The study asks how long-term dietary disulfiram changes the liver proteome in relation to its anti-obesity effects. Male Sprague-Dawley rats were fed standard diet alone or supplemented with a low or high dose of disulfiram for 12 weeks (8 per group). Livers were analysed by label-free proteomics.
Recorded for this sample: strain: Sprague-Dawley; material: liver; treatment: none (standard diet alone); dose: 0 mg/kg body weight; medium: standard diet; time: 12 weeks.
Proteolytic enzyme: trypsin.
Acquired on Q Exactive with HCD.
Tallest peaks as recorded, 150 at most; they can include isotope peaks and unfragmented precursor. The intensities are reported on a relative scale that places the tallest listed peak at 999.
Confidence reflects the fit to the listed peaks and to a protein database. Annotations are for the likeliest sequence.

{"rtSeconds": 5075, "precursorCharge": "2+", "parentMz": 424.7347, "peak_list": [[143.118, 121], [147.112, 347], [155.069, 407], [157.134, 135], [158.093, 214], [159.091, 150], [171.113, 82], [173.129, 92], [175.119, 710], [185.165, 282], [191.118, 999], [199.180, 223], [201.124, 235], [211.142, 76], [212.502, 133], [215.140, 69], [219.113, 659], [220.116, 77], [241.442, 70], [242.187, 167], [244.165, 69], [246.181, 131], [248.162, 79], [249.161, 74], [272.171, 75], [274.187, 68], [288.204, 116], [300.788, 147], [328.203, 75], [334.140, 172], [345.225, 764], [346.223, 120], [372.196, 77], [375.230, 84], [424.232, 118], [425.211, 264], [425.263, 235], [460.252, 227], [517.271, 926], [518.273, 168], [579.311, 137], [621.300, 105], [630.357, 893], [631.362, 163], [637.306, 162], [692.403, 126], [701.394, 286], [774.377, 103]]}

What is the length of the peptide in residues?
The peptide has 8 residues.

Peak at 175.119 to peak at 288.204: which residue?
Taking the difference yields 113.085, in agreement with leucine or isoleucine (L/I), residue mass 113.084.

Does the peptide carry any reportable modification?
Yes, it carries deamidation on N5.

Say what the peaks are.
143.118 -> internal LG-CO; 158.093 -> y1-NH3; 171.113 -> internal LG; 175.119 -> y1; 191.118 -> a2; 219.113 -> b2; 220.116 -> b2 iso1; 288.204 -> y2; 345.225 -> y3; 460.252 -> y4; 517.271 -> y5; 518.273 -> y5 iso1; 630.357 -> y6; 631.362 -> y6 iso1; 701.394 -> y7

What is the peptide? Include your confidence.
- FALGN(+0.98)GLR [0.99]

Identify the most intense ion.
That's a2 at m/z 191.118, in other words the first 2 residues (FA), charge 1+, minus CO.